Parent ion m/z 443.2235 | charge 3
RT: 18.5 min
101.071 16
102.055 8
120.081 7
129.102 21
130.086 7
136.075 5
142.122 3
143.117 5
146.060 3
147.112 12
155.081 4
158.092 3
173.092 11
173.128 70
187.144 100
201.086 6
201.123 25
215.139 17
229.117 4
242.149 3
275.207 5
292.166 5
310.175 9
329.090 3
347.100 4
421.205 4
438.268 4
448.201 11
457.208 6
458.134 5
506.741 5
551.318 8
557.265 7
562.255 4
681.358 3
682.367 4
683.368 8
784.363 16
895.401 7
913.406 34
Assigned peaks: 102.06 = imm(E), 129.10 = y1-H2O+, 130.09 = y1-NH3+, 136.08 = imm(Y), 147.11 = y1+, 173.13 = int(TV-CO), 187.14 = a2+, 201.12 = int(TV), 215.14 = b2+, 229.12 = int(VE), 275.21 = y2+, 292.17 = int(YK), 329.09 = int(EGC[+57.0215]-H2O), 347.10 = int(EGC[+57.0215]), 421.21 = int(EYK), 438.27 = y3+, 448.20 = y7-H2O++, 457.21 = y7++, 506.74 = y8++, 557.27 = y9++, 784.36 = y6+, 895.40 = y7-H2O+, 913.41 = y7+
Sequences that fit: {"TLTVEGC[+57.0215]EYKK": "near certain, 99%"}
Mods: carbamidomethylation on C7
Elemental formula: C57H94N14O20S
Calculated monoisotopic mass: 1326.6490 Da
Mass error: -0.2 ppm
Matched intensity: 79%
Source protein: Proteasome activator complex subunit 4 (PSME4, Q14997)
Organism: Homo sapiens
Observed mass: 1326.649 Da

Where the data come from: This sample is of Homo sapiens origin. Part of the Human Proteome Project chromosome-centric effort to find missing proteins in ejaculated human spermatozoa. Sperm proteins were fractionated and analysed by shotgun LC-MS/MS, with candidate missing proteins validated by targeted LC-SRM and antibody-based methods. Sample details: material: ejaculated spermatozoa. Digested with trypsin. Fragmentation type: HCD.